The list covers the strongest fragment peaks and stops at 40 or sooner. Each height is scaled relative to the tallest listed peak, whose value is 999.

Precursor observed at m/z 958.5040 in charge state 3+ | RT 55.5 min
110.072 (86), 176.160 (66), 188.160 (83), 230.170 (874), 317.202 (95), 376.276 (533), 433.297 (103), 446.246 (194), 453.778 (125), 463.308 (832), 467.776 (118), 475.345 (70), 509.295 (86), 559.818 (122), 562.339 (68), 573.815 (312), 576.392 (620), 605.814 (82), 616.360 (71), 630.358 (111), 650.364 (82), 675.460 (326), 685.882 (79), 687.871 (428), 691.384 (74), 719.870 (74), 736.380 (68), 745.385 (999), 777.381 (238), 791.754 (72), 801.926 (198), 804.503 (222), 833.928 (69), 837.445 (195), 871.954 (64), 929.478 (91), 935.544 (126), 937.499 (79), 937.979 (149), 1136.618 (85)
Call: [TMT6plex]-SEMK[TMT6plex]M[Oxidation]EIDDLASNMEVISK[TMT6plex]
Match confidence: probable
Other possibilities: [TMT6plex]-SEM[Oxidation]K[TMT6plex]MEIDDLASNMEVISK[TMT6plex] [outside chance]
The site of the modification is ambiguous.
Chemical formula: C113[13C]12H212N25[15N]3O41S3 | Calculated mass: 2872.4841 Da | Precursor mass error: +2.1 ppm | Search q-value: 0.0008 | Source protein: Myosin-1 (Myh1, Q5SX40) | Position in protein: 1229-1247 | Protein's organism: Mus musculus | Order not shown by the fragments: M3-K4, M5-E6, I7-D8, S12-N13
Annotation for the leading candidate:
110.072 86 ?
176.160 66 ?
188.160 83 ?
230.170 874 cleaved tag
317.202 95 b1
376.276 533 y1
433.297 103 ?
446.246 194 b2
453.778 125 ?
463.308 832 y2
467.776 118 b4++
475.345 70 ?
509.295 86 ?
559.818 122 ?
562.339 68 ?
573.815 312 ?
576.392 620 y3
605.814 82 b6++
616.360 71 ?
630.358 111 ?
650.364 82 ?
675.460 326 y4
685.882 79 ?
687.871 428 ?
691.384 74 ?
719.870 74 b8++
736.380 68 ?
745.385 999 ?
777.381 238 b9++
791.754 72 ?
801.926 198 ?
804.503 222 y5
833.928 69 b10++
837.445 195 ?
871.954 64 ?
929.478 91 ?
935.544 126 y6
937.499 79 ?
937.979 149 ?
1136.618 85 y8

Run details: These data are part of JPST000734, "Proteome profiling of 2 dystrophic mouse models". Sample source (organism): Mus musculus. Recorded for this sample: strain: C57BL/6 background; material: tibialis anterior muscle; health: mixed: healthy and Duchenne muscular dystrophy models; multiplexed genotypes: wild type, mdx, mdx52 (3 mice each); fraction: IEF fraction 28. Peptides were produced with trypsin as the protease. Mass spectrometer Q Exactive, fragmentation HCD.